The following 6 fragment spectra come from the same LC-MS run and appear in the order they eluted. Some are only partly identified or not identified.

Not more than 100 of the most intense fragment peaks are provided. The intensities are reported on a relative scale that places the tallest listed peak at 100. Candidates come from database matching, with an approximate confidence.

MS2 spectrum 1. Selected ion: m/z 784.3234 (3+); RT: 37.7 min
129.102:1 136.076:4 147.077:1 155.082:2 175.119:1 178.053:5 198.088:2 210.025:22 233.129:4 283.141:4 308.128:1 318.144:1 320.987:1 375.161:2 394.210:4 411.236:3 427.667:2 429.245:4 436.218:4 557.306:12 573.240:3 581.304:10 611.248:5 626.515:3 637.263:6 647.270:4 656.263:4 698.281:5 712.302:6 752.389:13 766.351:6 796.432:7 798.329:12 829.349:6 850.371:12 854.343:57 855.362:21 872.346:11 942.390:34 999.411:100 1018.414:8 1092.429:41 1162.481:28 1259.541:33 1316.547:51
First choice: HGSGSGQSSSYGPYGSGSGW[Dioxidation]SSSR 85%
Mods: dioxidation on W20
Chemical formula: C95H135N31O40
Bonds covered: 12 of 23
What each peak is: 136.076 -> immonium Y, 155.082 -> internal-GP, 175.119 -> y1, 318.144 -> internal-YGP, 427.667 -> b10-18(2+), 436.218 -> y4, 611.248 -> b7, 637.263 -> y5-17, 698.281 -> b8, 798.329 -> y7, 854.343 -> b10-18, 855.362 -> y8, 872.346 -> b10, 942.390 -> y9, 999.411 -> y10, 1092.429 -> b12, 1162.481 -> y11, 1259.541 -> y12, 1316.547 -> y13

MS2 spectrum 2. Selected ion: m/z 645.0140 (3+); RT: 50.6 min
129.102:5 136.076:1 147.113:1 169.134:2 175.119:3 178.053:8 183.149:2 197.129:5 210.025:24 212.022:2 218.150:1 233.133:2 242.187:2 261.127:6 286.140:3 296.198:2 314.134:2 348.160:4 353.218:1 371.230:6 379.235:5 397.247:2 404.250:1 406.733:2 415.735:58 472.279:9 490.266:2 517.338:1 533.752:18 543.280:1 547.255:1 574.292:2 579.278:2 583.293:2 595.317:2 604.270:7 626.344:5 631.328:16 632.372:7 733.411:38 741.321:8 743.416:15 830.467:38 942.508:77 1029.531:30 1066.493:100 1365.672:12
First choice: LKEPVVTVPVEHGGEEGR selected as M+1 90%
Mods: none
Chemical formula: C84H138N24O28
Bonds covered: 9 of 17
What each peak is: 175.119 -> y1, 242.187 -> b2, 296.198 -> internal-PVV, 353.218 -> b3-18, 371.230 -> b3, 397.247 -> internal-PVVT, 533.752 -> y10(2+), 547.255 -> y5, 583.293 -> y11(2+), 604.270 -> y6, 741.321 -> y7, 1066.493 -> y10, 1365.672 -> y13

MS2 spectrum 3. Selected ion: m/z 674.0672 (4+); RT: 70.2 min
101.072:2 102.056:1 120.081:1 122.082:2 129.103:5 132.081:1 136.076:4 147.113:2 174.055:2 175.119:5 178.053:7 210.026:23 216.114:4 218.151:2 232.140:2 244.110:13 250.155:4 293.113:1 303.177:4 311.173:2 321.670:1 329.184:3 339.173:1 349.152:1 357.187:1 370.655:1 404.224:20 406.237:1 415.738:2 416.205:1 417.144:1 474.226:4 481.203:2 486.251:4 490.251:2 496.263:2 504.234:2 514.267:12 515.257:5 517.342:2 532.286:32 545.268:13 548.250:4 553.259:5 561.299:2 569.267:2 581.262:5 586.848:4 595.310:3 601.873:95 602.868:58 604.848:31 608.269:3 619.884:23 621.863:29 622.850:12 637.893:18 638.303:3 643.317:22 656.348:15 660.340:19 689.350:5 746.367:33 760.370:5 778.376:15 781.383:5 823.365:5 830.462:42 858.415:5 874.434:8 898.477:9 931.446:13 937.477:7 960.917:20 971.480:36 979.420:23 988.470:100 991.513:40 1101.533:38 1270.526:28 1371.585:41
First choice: SRTEAESW[Dioxidation]YQTKYEELQQTAGR 85%
Mods: dioxidation on W8
Chemical formula: C114H173N33O43
Bonds covered: 12 of 21
What each peak is: 101.072 -> immonium Q, 102.056 -> immonium E, 136.076 -> immonium Y, 175.119 -> y1, 232.140 -> y2, 303.177 -> y3, 321.670 -> y6-18(2+), 404.224 -> y4, 474.226 -> b4, 481.203 -> b8-18(2+), 514.267 -> y5-18, 515.257 -> y5-17, 532.286 -> y5, 545.268 -> b5, 643.317 -> y6-17, 660.340 -> y6, 823.365 -> b13-17(2+), 960.917 -> b15(2+), 979.420 -> b8, 1270.526 -> b10, 1371.585 -> b11

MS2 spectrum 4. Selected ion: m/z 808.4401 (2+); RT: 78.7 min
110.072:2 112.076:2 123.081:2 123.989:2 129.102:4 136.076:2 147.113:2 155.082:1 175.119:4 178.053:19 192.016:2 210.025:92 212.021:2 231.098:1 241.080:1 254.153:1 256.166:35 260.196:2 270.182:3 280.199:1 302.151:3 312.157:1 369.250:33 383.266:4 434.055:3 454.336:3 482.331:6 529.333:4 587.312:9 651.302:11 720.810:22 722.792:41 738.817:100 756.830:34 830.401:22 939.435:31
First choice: [Formyl]-VKLLIQNQDEM[Oxidation]IK 65%; alternatively VK[Formyl]LLIQNQDEM[Oxidation]IK 20%
What each peak is, assuming the first: 129.102 -> y1-18, 147.113 -> y1, 256.166 -> b2, 260.196 -> y2, 369.250 -> b3, 454.336 -> a4, 482.331 -> b4, 651.302 -> y5

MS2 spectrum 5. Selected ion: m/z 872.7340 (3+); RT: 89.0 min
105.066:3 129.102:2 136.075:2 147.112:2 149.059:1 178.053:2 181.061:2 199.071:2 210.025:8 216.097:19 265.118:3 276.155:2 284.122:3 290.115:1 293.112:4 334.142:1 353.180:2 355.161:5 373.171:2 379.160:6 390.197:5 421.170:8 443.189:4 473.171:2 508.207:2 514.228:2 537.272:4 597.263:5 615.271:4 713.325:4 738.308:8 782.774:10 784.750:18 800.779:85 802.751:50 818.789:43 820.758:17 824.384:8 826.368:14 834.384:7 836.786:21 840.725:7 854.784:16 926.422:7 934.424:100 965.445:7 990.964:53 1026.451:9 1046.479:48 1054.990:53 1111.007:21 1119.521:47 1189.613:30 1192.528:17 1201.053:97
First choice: SQYEQLAEQNRKDAEAW[Dioxidation]FNEK 90%
Mods: dioxidation on W17
Chemical formula: C112H166N32O41
Bonds covered: 11 of 20
What each peak is: 129.102 -> y1-18, 136.075 -> immonium Y, 147.112 -> y1, 199.071 -> b2-17, 216.097 -> b2, 265.118 -> internal-YE-28, 276.155 -> y2, 290.115 -> internal-AW[Dioxidation], 293.112 -> internal-YE, 373.171 -> y3-17, 379.160 -> b3, 390.197 -> y3, 421.170 -> internal-QYE, 443.189 -> internal-AEQN, 508.207 -> b4, 738.308 -> y5-17, 826.368 -> y6, 834.384 -> y13(2+), 934.424 -> y15(2+), 990.964 -> y16(2+), 1026.451 -> y8, 1046.479 -> y17-17(2+), 1054.990 -> y17(2+), 1111.007 -> y18-17(2+), 1119.521 -> y18(2+), 1192.528 -> y19-17(2+), 1201.053 -> y19(2+)

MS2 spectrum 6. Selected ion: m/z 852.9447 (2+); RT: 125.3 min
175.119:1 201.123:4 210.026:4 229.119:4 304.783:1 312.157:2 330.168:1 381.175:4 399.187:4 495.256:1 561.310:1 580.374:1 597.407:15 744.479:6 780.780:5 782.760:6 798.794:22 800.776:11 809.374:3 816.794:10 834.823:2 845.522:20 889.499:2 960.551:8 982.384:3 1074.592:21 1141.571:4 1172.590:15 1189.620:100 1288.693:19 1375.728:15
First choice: DLTSVN[Deamidated]NDTFPVIIR 95%
Mods: deamidation on N6
Chemical formula: C75H121N19O26
Bonds covered: 10 of 14
What each peak is: 175.119 -> y1, 201.123 -> a2, 229.119 -> b2, 312.157 -> b3-18, 330.168 -> b3, 399.187 -> b4-18, 580.374 -> y5-17, 597.407 -> y5, 744.479 -> y6, 845.522 -> y7, 960.551 -> y8, 1074.592 -> y9, 1172.590 -> y10-17, 1189.620 -> y10, 1288.693 -> y11, 1375.728 -> y12

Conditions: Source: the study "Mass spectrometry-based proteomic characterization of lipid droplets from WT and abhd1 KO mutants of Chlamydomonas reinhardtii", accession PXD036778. Sample source (organism): Chlamydomonas reinhardtii. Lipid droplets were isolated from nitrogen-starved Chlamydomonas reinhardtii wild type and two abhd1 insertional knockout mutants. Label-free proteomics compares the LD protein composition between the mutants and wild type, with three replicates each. The protein sample was treated with trypsin for digestion. MS/MS acquired on Q Exactive HF.